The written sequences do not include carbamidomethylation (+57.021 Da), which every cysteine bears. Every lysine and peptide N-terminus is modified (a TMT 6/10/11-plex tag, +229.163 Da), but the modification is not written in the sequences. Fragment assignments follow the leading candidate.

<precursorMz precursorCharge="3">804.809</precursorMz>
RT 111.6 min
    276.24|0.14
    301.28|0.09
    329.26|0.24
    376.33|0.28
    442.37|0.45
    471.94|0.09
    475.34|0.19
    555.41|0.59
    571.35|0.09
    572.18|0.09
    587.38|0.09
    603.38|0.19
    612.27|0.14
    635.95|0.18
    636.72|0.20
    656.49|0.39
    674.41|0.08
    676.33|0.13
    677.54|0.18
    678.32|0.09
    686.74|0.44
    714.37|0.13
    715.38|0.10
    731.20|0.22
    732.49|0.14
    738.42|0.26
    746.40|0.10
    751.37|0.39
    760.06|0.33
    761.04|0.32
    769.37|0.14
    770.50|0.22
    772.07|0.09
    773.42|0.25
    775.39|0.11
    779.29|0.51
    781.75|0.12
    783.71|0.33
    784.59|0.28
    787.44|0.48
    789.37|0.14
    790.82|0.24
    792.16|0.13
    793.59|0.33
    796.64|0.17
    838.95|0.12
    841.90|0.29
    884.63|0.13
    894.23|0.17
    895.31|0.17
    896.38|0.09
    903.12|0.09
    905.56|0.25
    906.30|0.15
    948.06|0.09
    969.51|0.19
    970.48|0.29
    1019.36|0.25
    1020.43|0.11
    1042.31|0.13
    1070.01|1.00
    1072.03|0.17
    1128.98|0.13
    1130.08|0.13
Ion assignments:
y1 +K	376.33
y2 +V	475.34
y3 +Q	603.38
y7^2	572.18
y8^2 +E	636.72
b1 +K	587.38
b4^2 +ILE	471.94
b7^2 +AQE	635.95
b8^2 +T	686.74
b9^2 +F	760.06
b11^2 +YQ	905.56
b12^2 +Q	969.51
b13^2 +V	1019.36
b3-NH3	796.64
b8-H2O^2	677.54
Candidate: KILEAQETFYQQVK
Reliability: 99%
Modified residues: only the fixed ones
Bond coverage: 9 of 13
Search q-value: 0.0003
Organism: Homo sapiens
Observed mass: 2411.405 Da

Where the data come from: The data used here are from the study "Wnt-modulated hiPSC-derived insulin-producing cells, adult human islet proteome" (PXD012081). Species sampled: Homo sapiens. The sample: run type: fraction series; material: hiPSC-derived pancreatic endocrine cells and adult pancreatic islets (mixed in TMT pool); extract: basic pH reversed-phase peptide fraction. Digestion was done with trypsin. Acquisition: CID on Orbitrap Fusion. Fragments were measured at unit resolution, so match them within 0.5 m/z.